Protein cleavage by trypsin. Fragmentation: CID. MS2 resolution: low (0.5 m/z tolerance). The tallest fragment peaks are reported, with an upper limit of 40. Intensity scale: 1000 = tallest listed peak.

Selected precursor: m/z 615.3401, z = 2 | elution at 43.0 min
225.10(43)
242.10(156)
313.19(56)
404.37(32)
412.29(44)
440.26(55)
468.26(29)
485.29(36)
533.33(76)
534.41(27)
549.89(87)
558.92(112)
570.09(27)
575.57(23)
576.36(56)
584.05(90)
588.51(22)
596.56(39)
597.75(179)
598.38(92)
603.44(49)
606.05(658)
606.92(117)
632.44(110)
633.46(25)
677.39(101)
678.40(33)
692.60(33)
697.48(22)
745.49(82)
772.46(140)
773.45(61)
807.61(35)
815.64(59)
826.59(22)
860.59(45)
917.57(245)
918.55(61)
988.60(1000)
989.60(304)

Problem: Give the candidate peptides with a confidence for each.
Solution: IQAGDIVEGTVK - firm

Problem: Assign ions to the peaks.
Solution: 225.10 [b2-NH3], 242.10 [b2], 313.19 [b3], 404.37 [y4], 468.26 [b5-NH3], 485.29 [b5], 533.33 [y5], 534.41 [y5 13C], 549.89 [y11-H2O++], 558.92 [y11++], 598.38 [b6], 606.05 [precursor-H2O++], 632.44 [y6], 633.46 [y6 13C], 697.48 [b7], 745.49 [y7], 826.59 [b8], 860.59 [y8], 917.57 [y9], 918.55 [y9 13C], 988.60 [y10], 989.60 [y10 13C]

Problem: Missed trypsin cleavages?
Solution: No missed sites.

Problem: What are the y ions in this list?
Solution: y4, y5, y6, y7, y8, y9, y10 and y11.

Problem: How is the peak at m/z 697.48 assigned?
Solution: m/z 697.48 = b7; the first 7 residues (IQAGDIV), charge 1+.

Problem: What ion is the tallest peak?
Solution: Identity of m/z 988.60: y10 - the last 10 residues (AGDIVEGTVK), charge 1+.